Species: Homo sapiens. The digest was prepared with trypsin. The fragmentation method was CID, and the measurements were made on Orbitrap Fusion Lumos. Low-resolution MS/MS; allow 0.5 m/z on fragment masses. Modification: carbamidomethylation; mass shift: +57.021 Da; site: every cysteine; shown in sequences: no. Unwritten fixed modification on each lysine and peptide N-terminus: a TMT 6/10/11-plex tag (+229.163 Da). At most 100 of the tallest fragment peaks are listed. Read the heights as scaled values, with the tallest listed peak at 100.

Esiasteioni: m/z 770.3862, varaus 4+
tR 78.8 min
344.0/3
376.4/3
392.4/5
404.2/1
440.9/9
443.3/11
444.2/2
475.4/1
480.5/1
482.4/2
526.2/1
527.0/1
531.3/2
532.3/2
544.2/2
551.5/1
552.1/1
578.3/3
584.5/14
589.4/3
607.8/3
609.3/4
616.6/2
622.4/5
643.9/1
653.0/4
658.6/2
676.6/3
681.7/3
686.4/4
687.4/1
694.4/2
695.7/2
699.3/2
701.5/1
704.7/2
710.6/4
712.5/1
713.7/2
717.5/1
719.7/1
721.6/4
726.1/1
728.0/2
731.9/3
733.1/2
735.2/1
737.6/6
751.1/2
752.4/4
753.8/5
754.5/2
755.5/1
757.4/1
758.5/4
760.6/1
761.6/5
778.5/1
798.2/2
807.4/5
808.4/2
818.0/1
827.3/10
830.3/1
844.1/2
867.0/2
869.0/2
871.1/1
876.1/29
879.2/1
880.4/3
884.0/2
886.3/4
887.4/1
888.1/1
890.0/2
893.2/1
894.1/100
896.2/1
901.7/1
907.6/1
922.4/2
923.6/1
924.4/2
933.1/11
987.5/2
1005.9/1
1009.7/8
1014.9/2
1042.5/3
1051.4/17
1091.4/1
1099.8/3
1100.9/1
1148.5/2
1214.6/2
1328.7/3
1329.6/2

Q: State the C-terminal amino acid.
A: Residue: lysine (K).

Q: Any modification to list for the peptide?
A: Yes, report phosphorylation on T17.

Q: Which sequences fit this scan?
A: NVPPGLDEYNPFSDSRT[+79.9663]PPPGGVK - 95%

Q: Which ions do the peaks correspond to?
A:
376.4: y(1)
440.9: y(7)++
443.3: b(2)
444.2: b(2) isotope
531.3: y(8)++
584.5: y(14)+++
589.4: y(4)
653.0: y(10)++
686.4: y(5)
687.4: y(5) isotope
753.8: y(12)++
807.4: b(6)
808.4: b(6) isotope
827.3: y(13)++
876.1: y(14)++
880.4: y(7)
933.1: y(15)++
1051.4: b(8)
1214.6: b(9)
1328.7: b(10)
1329.6: b(10) isotope

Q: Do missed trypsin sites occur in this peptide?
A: The chain stayed uncut after R16, which makes 1.

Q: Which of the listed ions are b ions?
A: b2, b6, b8, b9 and b10.

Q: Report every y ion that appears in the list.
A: y1, y4, y5, y7, y8, y10, y12, y13, y14 and y15.